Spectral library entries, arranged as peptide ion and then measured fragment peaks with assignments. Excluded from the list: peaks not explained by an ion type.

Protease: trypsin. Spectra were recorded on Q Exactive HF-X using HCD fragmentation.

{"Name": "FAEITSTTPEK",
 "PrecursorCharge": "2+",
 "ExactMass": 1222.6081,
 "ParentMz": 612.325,
 "msms": [[1076.560, 14, "y10"], [1005.523, 43, "y9"], [876.478, 36, "y8"], [763.393, 73, "y7"], [662.342, 28, "y6"], [575.309, 8, "y5"], [474.261, 13, "y4"], [373.214, 48, "y3"], [348.160, 54, "b3"], [219.116, 74, "b2"], [191.121, 59, "a2"], [147.115, 19, "y1"], [129.104, 29, "y1-H2O"], [120.083, 100, "Imm-F"]]}
Certainty: 90%

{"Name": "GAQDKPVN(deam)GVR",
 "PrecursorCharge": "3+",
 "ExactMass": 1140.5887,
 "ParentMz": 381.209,
 "msms": [[642.365, 71, "y6"], [545.308, 14, "y5"], [507.279, 10, "y9 2+"], [498.767, 59, "y9-NH3 2+"], [498.273, 34, "y9-H2O 2+"], [446.243, 62, "y4"], [443.247, 12, "y8 2+"], [331.216, 90, "y3"], [321.686, 21, "y6 2+"], [175.121, 35, "y1"], [129.068, 38, "b2"], [101.073, 100, "a2"]]}
Certainty: 99%

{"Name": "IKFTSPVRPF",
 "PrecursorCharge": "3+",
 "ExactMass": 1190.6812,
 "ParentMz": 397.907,
 "msms": [[803.452, 10, "y7"], [702.396, 7, "y6"], [615.370, 100, "y5"], [577.346, 5, "b5"], [559.327, 4, "b5-H2O"], [518.315, 65, "y4"], [464.257, 4, "internal KFTS"], [419.245, 37, "y3"], [402.219, 6, "y3-NH3"], [389.264, 4, "b3"], [353.234, 25, "internal PVR"], [308.188, 72, "y5 2+"], [280.169, 6, "b5-H2O 2+"], [263.142, 12, "y2"], [249.125, 5, "internal FT"], [231.115, 6, "internal FT-H2O"], [221.131, 8, "internal FT-CO"], [197.131, 7, "internal PV"], [169.136, 11, "internal PV-CO"], [120.083, 55, "Imm-F"]]}
Certainty: 98%